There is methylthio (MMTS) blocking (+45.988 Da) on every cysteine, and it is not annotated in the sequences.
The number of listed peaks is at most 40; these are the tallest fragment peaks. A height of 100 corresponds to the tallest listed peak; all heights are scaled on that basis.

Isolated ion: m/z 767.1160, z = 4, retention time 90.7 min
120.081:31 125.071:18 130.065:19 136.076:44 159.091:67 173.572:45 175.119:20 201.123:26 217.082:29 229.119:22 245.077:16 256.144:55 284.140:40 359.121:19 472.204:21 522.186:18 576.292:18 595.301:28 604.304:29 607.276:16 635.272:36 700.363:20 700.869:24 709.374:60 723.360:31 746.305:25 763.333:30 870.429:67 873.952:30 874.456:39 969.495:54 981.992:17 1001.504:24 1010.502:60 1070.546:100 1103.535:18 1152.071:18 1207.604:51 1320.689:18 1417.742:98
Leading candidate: LDENYQPWGSESELPLHTVFFNTWR, 99%
Chemical formula: C142H197N35O42
Theoretical neutral mass: 3064.4355 Da
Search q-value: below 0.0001
Residues whose order the peaks leave open: L1-D2, E3-N4, S10-E11, S12-L14, N22-W24
Fragment annotation:
- 120.081: F immonium
- 136.076: Y immonium
- 159.091: W immonium
- 175.119: y1
- 201.123: a2
- 217.082: internal SE
- 229.119: b2
- 245.077: internal DE
- 256.144: internal PW-28
- 284.140: internal PW
- 359.121: internal DEN
- 472.204: b4
- 522.186: internal DENY
- 576.292: y4
- 595.301: y9-18(2+)
- 604.304: y9(2+)
- 607.276: a5
- 635.272: b5
- 700.363: y11-18(2+)
- 700.869: y11-17(2+)
- 709.374: y11(2+)
- 723.360: y5
- 746.305: b6-17
- 763.333: b6
- 870.429: y6
- 873.952: y14(2+)
- 874.456: y14(2+) iso1
- 969.495: y7
- 981.992: y16(2+)
- 1001.504: y17-18(2+)
- 1010.502: y17(2+)
- 1070.546: y8
- 1103.535: y18(2+)
- 1152.071: y19(2+)
- 1207.604: y9
- 1320.689: y10
- 1417.742: y11

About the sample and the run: Species of origin: Mus musculus. Recorded for this sample: material: lacrimal gland; strain: BALB/c; health: healthy control; time: 38 weeks of age; extract: urea lysate, S-Trap tryptic digest. Protein cleavage by trypsin. MS/MS on Orbitrap Fusion ETD, fragmentation by HCD.